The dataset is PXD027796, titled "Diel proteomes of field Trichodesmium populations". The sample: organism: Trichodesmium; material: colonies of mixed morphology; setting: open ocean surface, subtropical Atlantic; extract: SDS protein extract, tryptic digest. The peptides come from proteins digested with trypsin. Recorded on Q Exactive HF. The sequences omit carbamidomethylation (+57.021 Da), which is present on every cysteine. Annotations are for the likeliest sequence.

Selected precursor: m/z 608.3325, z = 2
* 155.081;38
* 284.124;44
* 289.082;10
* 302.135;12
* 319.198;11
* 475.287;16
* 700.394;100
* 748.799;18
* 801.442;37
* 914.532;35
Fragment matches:
155.081,b2-H2O
284.124,b3-H2O
302.135,b3
319.198,y3
475.287,y5
700.394,y7
801.442,y8
914.532,y9
Interpretation: ATELTPQGVTAK, probability 90%
Mods: none | Chemical formula: C52H90N14O19 | Intensity explained: 91% | Backbone bonds with an ion: 5 of 11 | Observed mass: 1214.650 Da | Order not fixed by the main ion series: A1-E3, P6-Q7, G8-V9, T10-K12